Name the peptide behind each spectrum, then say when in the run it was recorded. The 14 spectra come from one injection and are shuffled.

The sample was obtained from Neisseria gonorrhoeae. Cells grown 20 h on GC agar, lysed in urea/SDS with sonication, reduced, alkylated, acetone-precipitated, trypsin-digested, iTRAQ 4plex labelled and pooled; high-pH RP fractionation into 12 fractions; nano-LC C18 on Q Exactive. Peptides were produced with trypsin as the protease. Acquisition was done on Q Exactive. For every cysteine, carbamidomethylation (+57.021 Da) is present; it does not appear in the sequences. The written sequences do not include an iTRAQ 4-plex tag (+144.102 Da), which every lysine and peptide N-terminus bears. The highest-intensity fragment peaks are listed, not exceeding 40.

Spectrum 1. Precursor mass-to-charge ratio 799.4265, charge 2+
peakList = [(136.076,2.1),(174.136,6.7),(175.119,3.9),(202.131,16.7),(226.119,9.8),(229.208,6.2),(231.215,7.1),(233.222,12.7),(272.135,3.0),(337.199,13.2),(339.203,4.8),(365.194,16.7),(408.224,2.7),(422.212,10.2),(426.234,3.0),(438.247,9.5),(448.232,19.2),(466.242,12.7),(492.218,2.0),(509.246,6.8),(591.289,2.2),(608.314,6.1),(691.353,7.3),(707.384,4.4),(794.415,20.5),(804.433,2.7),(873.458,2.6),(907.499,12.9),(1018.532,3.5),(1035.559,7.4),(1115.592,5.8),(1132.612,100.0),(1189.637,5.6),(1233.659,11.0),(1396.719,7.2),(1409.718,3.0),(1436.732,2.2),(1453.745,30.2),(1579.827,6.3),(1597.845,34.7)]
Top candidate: GYTPQISVVGYNR
Posterior probability: 0.99
Other contenders: none close
Explained peaks: 136.076 = immonium Y | 174.136 = a1 | 175.119 = y1 | 202.131 = b1 | 226.119 = internal PQ | 272.135 = y2-NH3 | 337.199 = a2 | 339.203 = internal PQI | 365.194 = b2 | 426.234 = internal PQIS | 438.247 = a3 | 448.232 = b3-H2O | 466.242 = b3 | 492.218 = y4-NH3 | 509.246 = y4 | 591.289 = y5-NH3 | 608.314 = y5 | 691.353 = b5 | 707.384 = y6 | 794.415 = y7 | 804.433 = b6 | 873.458 = b7-H2O | 907.499 = y8 | 1018.532 = y9-NH3 | 1035.559 = y9 | 1115.592 = y10-NH3 | 1132.612 = y10 | 1233.659 = y11 | 1396.719 = y12 | 1597.845 = precursor
tR = 58.7 min

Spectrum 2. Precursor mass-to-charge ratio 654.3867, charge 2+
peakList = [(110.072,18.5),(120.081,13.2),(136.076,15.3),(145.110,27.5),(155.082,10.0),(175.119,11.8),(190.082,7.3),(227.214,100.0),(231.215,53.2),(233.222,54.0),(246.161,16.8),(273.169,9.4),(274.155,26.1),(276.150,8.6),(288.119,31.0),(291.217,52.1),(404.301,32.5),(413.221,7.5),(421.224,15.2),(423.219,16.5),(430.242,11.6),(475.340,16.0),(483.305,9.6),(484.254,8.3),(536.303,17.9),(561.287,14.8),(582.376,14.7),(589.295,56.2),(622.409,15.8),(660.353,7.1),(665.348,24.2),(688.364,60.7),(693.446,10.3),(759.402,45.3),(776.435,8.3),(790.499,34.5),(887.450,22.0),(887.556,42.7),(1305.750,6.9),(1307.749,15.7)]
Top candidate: EFPPAFALK
Posterior probability: 0.99
Other contenders: none close
Explained peaks: 120.081 = immonium F | 145.110 = cleaved tag | 246.161 = a1 | 274.155 = b1 | 291.217 = y1 | 404.301 = y2 | 413.221 = internal FPPA | 421.224 = b2 | 475.340 = y3 | 622.409 = y4 | 693.446 = y5 | 790.499 = y6 | 887.556 = y7
tR = 70.6 min

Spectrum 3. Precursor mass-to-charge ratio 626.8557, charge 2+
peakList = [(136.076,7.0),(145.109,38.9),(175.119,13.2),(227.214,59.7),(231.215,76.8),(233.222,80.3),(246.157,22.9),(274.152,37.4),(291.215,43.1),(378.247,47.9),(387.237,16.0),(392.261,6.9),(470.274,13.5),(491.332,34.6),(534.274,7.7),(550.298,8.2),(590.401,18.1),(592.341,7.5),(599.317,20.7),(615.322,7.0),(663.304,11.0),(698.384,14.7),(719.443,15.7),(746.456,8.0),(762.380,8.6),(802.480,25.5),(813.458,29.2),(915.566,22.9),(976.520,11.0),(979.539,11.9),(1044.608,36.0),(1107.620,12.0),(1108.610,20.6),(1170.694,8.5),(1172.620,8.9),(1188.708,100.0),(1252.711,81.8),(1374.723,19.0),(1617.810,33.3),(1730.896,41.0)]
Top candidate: ELM[+15.9949]EVLSK
Posterior probability: 0.99
Other contenders: none close
Explained peaks: 145.109 = cleaved tag | 246.157 = a1 | 274.152 = b1 | 291.215 = y1 | 378.247 = y2 | 387.237 = b2 | 470.274 = b3-CH4SO | 491.332 = y3 | 534.274 = b3 | 590.401 = y4 | 599.317 = b4-CH4SO | 698.384 = b5-CH4SO | 719.443 = y5 | 762.380 = b5 | 802.480 = y6-CH4SO | 915.566 = y7-CH4SO | 1252.711 = precursor
Another precursor seems to contribute: IAGDNAGRYPNIGSGLR, 3+, precursor 625.67. Ions: 175.119 = y1 | 615.322 = b5 | 813.458 = y8 | 976.520 = y9 | 1374.723 = y13 | 1617.810 = y16
tR = 50.2 min

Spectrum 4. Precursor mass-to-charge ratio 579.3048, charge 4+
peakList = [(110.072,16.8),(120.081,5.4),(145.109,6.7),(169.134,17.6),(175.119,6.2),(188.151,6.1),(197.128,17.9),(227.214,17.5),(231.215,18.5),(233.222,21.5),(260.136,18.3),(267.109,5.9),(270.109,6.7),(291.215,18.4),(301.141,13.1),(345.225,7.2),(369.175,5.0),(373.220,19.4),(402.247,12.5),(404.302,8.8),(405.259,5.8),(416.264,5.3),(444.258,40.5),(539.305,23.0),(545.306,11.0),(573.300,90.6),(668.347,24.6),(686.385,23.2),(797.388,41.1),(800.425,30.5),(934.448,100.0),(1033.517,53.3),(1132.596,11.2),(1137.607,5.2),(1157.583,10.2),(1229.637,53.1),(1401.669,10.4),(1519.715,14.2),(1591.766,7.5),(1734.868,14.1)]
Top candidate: DLAEINIGDPVVHEEHGIGR
Posterior probability: 0.99
Other contenders: none close
Explained peaks: 110.072 = immonium H | 145.109 = cleaved tag | 169.134 = internal PV-CO | 175.119 = y1 | 197.128 = internal PV | 260.136 = b1 | 267.109 = internal HE | 270.109 = internal GDP | 345.225 = y3 | 369.175 = internal GDPV | 373.220 = b2 | 402.247 = y4 | 416.264 = a3 | 444.258 = b3 | 539.305 = y5 | 545.306 = a4 | 573.300 = b4 | 668.347 = y6 | 686.385 = b5 | 797.388 = y7 | 800.425 = b6 | 934.448 = y8 | 1033.517 = y9 | 1132.596 = y10 | 1229.637 = y11
tR = 64.5 min

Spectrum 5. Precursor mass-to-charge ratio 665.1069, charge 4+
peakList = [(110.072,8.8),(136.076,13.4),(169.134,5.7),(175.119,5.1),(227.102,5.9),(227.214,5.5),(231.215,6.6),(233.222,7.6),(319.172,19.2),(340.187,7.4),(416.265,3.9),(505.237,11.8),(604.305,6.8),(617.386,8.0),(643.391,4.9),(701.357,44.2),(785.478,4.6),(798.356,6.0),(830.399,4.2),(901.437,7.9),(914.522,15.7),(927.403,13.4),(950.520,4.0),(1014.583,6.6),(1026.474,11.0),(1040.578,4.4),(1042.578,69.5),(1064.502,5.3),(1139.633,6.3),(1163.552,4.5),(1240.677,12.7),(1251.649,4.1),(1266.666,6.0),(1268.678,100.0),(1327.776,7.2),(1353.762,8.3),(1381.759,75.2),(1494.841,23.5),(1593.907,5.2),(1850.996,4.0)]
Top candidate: AEKPAEQPELIVYAEPVADGSR
Posterior probability: 0.99
Other contenders: none close
Explained peaks: 136.076 = immonium Y | 175.119 = y1 | 227.102 = internal PE | 319.172 = y3 | 340.187 = internal PEL | 505.237 = y5 | 604.305 = y6 | 617.386 = b3 | 701.357 = y7 | 785.478 = b5 | 830.399 = y8 | 901.437 = y9 | 914.522 = b6 | 1014.583 = a7 | 1042.578 = b7 | 1064.502 = y10 | 1139.633 = b8 | 1240.677 = a9 | 1251.649 = b9-NH3 | 1268.678 = b9 | 1353.762 = a10 | 1381.759 = b10 | 1494.841 = b11 | 1593.907 = b12
Another precursor seems to contribute: GITINTSHVEYETETR, 3+, precursor 665.34. Ions: 416.265 = b3 | 643.391 = b5 | 927.403 = y7 | 1026.474 = y8
tR = 61.6 min

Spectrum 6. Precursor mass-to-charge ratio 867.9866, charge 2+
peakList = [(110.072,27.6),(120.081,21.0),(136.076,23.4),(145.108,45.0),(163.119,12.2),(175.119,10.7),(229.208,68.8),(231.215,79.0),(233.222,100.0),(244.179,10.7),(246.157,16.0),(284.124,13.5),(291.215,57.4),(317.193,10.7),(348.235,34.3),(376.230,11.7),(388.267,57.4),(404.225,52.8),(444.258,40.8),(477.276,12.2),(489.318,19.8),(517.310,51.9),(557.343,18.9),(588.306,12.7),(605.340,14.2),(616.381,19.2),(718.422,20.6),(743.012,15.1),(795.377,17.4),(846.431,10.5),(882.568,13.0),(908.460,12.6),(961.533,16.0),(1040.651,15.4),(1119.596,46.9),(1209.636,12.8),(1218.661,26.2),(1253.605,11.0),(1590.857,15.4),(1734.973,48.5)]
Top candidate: TSALVSAGWLQEGK
Posterior probability: 0.99
Other contenders: none close
Explained peaks: 145.108 = cleaved tag | 246.157 = b1 | 291.215 = y1 | 348.235 = y2 | 376.230 = a3 | 404.225 = b3 | 477.276 = y3 | 489.318 = a4 | 517.310 = b4 | 588.306 = y4-NH3 | 605.340 = y4 | 616.381 = b5 | 718.422 = y5 | 961.533 = y7 | 1119.596 = y9 | 1218.661 = y10 | 1734.973 = precursor
tR = 81.6 min

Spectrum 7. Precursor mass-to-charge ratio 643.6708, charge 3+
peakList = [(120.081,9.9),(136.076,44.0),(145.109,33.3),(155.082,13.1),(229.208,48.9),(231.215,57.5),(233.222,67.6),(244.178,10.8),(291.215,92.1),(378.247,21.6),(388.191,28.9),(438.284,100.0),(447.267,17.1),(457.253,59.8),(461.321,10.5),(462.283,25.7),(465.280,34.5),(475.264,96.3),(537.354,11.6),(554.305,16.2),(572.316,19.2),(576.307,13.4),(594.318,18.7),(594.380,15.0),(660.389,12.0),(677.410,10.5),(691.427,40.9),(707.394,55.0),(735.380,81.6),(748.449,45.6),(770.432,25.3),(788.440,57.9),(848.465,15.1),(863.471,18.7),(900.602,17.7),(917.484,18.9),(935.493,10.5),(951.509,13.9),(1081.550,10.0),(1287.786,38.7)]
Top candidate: VSGSPYISMDGPGVFK
Posterior probability: 0.99
Other contenders: none close
Explained peaks: 120.081 = immonium F | 136.076 = immonium Y | 145.109 = cleaved tag | 155.082 = internal GP | 244.178 = b1 | 291.215 = y1 | 438.284 = y2 | 447.267 = a4 | 457.253 = b4-H2O | 475.264 = b4 | 537.354 = y3 | 554.305 = b5-H2O | 572.316 = b5 | 691.427 = y5 | 735.380 = b6 | 748.449 = y6 | 848.465 = b7 | 863.471 = y7 | 917.484 = b8-H2O | 935.493 = b8 | 1081.550 = y9
tR = 71.7 min

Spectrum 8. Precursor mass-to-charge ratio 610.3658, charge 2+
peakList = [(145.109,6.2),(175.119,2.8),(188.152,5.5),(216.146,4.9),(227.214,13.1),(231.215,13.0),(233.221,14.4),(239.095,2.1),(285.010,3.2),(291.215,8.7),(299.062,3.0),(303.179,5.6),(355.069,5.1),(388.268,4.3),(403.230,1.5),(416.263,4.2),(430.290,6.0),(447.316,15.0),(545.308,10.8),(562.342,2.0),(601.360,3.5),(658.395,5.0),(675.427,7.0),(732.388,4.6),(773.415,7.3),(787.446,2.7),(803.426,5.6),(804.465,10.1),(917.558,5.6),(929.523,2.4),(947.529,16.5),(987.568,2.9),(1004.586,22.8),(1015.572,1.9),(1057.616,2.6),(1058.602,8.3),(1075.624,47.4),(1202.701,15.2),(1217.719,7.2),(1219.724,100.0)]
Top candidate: ASIEIDRK
Posterior probability: 0.99
Other contenders: none close
Explained peaks: 145.109 = cleaved tag | 188.152 = a1 | 216.146 = b1 | 291.215 = y1 | 303.179 = b2 | 388.268 = a3 | 416.263 = b3 | 430.290 = y2-NH3 | 447.316 = y2 | 545.308 = b4 | 562.342 = y3 | 601.360 = precursor-H2O 2+ | 658.395 = b5 | 675.427 = y4 | 773.415 = b6 | 787.446 = y5-NH3 | 804.465 = y5 | 917.558 = y6 | 929.523 = b7 | 987.568 = y7-NH3 | 1004.586 = y7 | 1219.724 = precursor
tR = 29.0 min

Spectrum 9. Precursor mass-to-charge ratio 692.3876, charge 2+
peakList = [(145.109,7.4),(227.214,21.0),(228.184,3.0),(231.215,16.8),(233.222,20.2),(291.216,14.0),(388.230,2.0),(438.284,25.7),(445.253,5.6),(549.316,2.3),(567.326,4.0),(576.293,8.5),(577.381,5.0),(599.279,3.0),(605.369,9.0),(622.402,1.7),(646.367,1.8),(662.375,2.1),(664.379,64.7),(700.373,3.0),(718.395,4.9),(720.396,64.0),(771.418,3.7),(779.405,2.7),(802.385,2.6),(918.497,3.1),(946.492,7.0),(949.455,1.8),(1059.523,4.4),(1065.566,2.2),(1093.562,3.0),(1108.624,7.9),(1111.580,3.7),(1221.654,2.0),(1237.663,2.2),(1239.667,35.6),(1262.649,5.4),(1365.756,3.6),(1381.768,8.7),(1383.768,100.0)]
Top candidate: MGKDPEFK
Posterior probability: 0.99
Other contenders: none close
Explained peaks: 145.109 = cleaved tag | 291.216 = y1 | 388.230 = internal KD | 438.284 = y2 | 445.253 = internal GKD | 549.316 = y3-H2O | 567.326 = y3 | 605.369 = b3 | 646.367 = y4-H2O | 664.379 = y4 | 720.396 = b4 | 779.405 = y5 | 918.497 = a6 | 946.492 = b6 | 1065.566 = a7 | 1093.562 = b7 | 1108.624 = y7 | 1383.768 = precursor
tR = 31.3 min

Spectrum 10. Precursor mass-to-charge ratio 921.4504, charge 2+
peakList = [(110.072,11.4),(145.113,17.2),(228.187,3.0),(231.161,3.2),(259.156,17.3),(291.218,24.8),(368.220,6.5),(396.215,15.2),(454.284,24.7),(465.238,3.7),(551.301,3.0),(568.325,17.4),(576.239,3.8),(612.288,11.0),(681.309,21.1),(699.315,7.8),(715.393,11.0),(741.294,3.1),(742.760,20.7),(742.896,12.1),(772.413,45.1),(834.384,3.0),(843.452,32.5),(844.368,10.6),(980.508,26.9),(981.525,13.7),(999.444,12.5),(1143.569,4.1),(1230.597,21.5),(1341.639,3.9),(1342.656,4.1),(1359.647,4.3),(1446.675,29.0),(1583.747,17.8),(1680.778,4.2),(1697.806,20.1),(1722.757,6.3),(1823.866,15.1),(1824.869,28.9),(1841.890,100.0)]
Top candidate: NHSESYHAGFNYK
Posterior probability: 0.90
Other contenders: none close
Explained peaks: 110.072 = immonium H | 231.161 = a1 | 259.156 = b1 | 291.218 = y1 | 368.220 = a2 | 396.215 = b2 | 454.284 = y2 | 465.238 = b3-H2O | 551.301 = y3-NH3 | 568.325 = y3 | 612.288 = b4 | 681.309 = b5-H2O | 699.315 = b5 | 715.393 = y4 | 772.413 = y5 | 843.452 = y6 | 844.368 = b6-H2O | 980.508 = y7 | 999.444 = b7 | 1143.569 = y8 | 1230.597 = y9 | 1341.639 = y10-H2O | 1359.647 = y10 | 1446.675 = y11 | 1583.747 = y12 | 1841.890 = precursor
tR = 34.8 min

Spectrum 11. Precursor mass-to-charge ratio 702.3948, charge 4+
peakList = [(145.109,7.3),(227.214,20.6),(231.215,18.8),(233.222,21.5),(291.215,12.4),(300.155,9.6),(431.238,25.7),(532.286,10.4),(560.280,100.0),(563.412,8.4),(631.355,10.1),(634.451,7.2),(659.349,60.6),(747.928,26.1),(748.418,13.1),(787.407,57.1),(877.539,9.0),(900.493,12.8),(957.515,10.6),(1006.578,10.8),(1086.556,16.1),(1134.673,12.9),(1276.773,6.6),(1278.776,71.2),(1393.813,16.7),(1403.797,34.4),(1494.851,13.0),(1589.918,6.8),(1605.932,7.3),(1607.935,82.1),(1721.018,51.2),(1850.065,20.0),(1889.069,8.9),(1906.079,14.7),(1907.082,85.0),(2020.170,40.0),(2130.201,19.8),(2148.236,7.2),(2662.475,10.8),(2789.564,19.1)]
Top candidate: GTQEVQLGEILTDKEENAKK
Posterior probability: 0.99
Other contenders: none close
Explained peaks: 145.109 = cleaved tag | 291.215 = y1 | 300.155 = internal LGE | 431.238 = b3 | 532.286 = a4 | 560.280 = b4 | 563.412 = y2 | 631.355 = a5 | 634.451 = y3 | 659.349 = b5 | 747.928 = y9 2+ | 787.407 = b6 | 877.539 = y5 | 900.493 = b7 | 957.515 = b8 | 1006.578 = y6 | 1086.556 = b9 | 1278.776 = y7 | 1393.813 = y8 | 1494.851 = y9 | 1589.918 = y10-H2O | 1607.935 = y10 | 1721.018 = y11 | 1850.065 = y12 | 1889.069 = y13-H2O | 1907.082 = y13 | 2020.170 = y14 | 2130.201 = y15-H2O | 2148.236 = y15
tR = 61.6 min

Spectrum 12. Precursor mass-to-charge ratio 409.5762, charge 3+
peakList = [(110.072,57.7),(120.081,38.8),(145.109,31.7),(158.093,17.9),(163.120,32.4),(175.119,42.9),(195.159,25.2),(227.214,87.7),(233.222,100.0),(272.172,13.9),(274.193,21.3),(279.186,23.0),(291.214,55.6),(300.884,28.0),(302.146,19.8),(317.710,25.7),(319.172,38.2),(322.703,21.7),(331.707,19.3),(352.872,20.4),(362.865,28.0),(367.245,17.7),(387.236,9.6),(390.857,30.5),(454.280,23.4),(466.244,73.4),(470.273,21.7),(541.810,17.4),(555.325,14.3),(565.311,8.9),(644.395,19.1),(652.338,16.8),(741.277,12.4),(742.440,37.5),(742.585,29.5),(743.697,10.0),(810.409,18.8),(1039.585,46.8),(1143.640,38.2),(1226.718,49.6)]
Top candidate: KGTSVFSGR
Posterior probability: 0.99
Other contenders: none close
Explained peaks: 120.081 = immonium F | 145.109 = cleaved tag | 158.093 = y1-NH3 | 175.119 = y1 | 279.186 = b3-H2O 2+ | 302.146 = y3-NH3 | 319.172 = y3 | 322.703 = b4-H2O 2+ | 331.707 = b4 2+ | 466.244 = y4 | 565.311 = y5 | 644.395 = b4-H2O | 652.338 = y6 | 810.409 = y8
tR = 25.4 min

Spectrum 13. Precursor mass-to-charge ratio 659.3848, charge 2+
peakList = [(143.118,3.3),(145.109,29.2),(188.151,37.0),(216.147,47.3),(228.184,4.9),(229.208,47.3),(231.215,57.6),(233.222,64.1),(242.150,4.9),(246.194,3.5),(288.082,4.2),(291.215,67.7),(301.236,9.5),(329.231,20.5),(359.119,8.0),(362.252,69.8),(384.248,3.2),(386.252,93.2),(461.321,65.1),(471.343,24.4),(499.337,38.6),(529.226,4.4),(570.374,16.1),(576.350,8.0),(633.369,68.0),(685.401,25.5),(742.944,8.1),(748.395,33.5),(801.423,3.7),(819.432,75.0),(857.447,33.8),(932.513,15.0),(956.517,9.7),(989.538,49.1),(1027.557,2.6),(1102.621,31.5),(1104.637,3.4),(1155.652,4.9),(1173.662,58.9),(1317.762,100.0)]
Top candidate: ALGIADGDVAK
Posterior probability: 0.99
Other contenders: none close
Explained peaks: 145.109 = cleaved tag | 188.151 = a1 | 216.147 = b1 | 242.150 = internal GIA | 288.082 = internal DGD | 291.215 = y1 | 301.236 = a2 | 329.231 = b2 | 359.119 = internal ADGD | 362.252 = y2 | 386.252 = b3 | 461.321 = y3 | 471.343 = a4 | 499.337 = b4 | 570.374 = b5 | 576.350 = y4 | 633.369 = y5 | 685.401 = b6 | 748.395 = y6 | 801.423 = y7-H2O | 819.432 = y7 | 857.447 = b8 | 932.513 = y8 | 956.517 = b9 | 989.538 = y9 | 1027.557 = b10 | 1102.621 = y10 | 1317.762 = precursor
tR = 45.2 min

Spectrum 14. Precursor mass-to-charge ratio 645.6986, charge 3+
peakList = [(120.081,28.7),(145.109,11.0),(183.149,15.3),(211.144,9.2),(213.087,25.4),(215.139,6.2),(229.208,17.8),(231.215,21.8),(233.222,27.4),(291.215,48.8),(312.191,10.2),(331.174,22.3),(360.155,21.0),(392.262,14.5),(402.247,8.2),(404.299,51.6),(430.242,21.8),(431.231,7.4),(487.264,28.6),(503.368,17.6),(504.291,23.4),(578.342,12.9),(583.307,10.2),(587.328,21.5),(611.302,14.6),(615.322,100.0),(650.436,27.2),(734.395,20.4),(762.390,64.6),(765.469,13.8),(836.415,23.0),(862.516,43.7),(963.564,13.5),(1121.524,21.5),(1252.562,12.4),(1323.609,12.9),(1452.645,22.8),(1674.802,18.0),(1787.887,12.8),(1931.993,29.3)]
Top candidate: GEVGQFPITPDFVLK
Posterior probability: 0.99
Other contenders: none close
Explained peaks: 120.081 = immonium F | 145.109 = cleaved tag | 183.149 = internal PI-CO | 211.144 = internal PI | 213.087 = internal PD | 215.139 = internal IT | 291.215 = y1 | 312.191 = internal PIT | 331.174 = b2 | 360.155 = internal PDF | 402.247 = a3 | 404.299 = y2 | 430.242 = b3 | 487.264 = b4 | 503.368 = y3 | 587.328 = a5 | 615.322 = b5 | 650.436 = y4 | 734.395 = a6 | 762.390 = b6 | 765.469 = y5 | 862.516 = y6 | 963.564 = y7
Another precursor seems to contribute: ANSGHPGAPMGMAEMAETLWTK, 4+, precursor 644.56. Ions: 392.262 = y2 | 578.342 = y3 | 611.302 = b5 | 836.415 = b8 | 1121.524 = b11 | 1252.562 = b12 | 1323.609 = b13 | 1452.645 = b14
tR = 87.5 min